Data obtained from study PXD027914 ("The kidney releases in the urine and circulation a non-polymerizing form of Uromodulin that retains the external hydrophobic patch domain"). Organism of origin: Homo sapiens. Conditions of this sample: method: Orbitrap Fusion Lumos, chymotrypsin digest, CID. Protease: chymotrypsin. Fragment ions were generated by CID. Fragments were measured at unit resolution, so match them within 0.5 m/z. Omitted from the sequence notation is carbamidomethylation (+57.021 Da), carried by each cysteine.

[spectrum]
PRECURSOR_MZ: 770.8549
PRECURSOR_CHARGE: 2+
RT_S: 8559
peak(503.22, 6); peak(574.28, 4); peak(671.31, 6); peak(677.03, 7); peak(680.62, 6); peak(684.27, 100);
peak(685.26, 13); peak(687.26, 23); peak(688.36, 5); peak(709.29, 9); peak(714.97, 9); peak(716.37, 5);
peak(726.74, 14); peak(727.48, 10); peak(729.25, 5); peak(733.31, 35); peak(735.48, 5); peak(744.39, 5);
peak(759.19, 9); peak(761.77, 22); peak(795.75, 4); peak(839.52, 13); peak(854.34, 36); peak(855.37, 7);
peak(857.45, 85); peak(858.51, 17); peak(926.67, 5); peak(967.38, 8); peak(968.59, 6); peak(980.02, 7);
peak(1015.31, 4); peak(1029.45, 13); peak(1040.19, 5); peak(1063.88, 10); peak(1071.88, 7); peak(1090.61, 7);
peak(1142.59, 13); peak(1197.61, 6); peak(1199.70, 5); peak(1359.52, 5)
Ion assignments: 684.27 is y6, 854.34 is y8 +GI, 967.38 is y9 +L, 1197.61 is y11 +DD, 574.28 is b5, 687.26 is b6 +L, 744.39 is b7 +G, 857.45 is b8 +I, 1029.45 is b10 +GD, 1142.59 is b11 +L, 1199.70 is b12 +G, 1359.52 is b13 +C, 839.52 is b8-H2O, 716.37 is a7, 761.77 is prec-H2O 2+, 685.26 is y6 13C, 688.36 is b6 13C, 855.37 is y8 13C, 858.51 is b8 13C
Proposed peptides: {"IMVDDLGIGDLGCY": "99%"}
Modified residues: only the fixed ones
Formula: C66H105N15O23S2
Theoretical neutral mass: 1539.6949 Da
Organism: Homo sapiens